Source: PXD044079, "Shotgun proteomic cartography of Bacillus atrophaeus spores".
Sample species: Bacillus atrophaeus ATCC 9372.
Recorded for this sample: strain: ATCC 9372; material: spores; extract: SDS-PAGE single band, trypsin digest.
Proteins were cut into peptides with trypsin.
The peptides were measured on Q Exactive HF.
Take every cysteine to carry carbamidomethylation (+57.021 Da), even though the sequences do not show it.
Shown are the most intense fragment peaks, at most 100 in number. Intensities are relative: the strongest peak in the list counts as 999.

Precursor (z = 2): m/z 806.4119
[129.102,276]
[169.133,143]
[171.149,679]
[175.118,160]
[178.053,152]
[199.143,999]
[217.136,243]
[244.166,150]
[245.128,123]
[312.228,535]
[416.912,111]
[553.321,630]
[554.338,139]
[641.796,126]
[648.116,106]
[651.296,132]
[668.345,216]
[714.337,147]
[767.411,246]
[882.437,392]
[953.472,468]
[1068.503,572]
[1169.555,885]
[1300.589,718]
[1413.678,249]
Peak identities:
175.118: y1
553.321: y5
668.345: y6
767.411: y7
882.437: y8
953.472: y9
1068.503: y10
1169.555: y11
1300.589: y12
1413.678: y13
199.143: b2
312.228: b3
641.796: y12-H2O^2
171.149: a2
Best hit: VVIMTDADVDGAHIR
Probability correct: 99%
Chemical formula: C68H114N20O23S
Precursor error: +0.4 ppm
Cleavages seen: 10 of 14
Protein: DNA gyrase subunit B (gyrB, A0ABN3ZGD7)
Organism: Bacillus atrophaeus
Observed mass: 1610.809 Da
Order not fixed by the main ion series: G11-I14